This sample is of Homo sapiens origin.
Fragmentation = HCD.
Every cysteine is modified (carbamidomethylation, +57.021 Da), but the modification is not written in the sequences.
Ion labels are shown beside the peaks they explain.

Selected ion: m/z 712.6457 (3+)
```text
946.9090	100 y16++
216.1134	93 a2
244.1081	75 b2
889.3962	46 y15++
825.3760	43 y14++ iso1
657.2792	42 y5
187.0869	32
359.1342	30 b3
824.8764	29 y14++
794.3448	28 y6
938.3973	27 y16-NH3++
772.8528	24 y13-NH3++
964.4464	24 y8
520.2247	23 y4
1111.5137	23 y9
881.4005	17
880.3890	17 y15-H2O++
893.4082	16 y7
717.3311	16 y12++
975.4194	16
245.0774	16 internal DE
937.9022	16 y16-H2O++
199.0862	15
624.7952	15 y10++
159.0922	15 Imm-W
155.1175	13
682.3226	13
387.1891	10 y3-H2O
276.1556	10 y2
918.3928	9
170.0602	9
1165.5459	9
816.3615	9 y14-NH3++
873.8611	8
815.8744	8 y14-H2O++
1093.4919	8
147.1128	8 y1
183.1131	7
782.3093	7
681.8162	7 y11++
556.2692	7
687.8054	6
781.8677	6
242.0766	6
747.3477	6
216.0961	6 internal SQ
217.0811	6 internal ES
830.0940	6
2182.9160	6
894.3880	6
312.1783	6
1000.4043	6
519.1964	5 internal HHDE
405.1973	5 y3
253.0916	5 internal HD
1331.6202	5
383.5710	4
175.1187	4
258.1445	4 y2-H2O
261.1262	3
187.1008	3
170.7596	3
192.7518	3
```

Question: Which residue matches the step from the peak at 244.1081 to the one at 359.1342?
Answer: The step is 115.0261; aspartate (D) has residue mass 115.0269 and matches it.

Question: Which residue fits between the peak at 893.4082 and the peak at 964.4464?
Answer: The separation is 71.0382, consistent with alanine (A) at residue mass 71.0371.

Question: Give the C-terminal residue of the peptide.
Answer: Lysine, symbol K.

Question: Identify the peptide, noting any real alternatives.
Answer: GWDESQANHFAVHHDEEK, firm, 98%

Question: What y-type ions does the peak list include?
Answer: y1, y2, y3, y4, y5, y6, y7, y8, y9, y10, y11, y12, y14, y15 and y16.

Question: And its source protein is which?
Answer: NADPH oxidase 2 (CYBB, P04839), residues 482 to 499.

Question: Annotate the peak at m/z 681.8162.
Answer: What appears at m/z 681.8162 is y11++, namely the last 11 residues (NHFAVHHDEEK), charge 2+.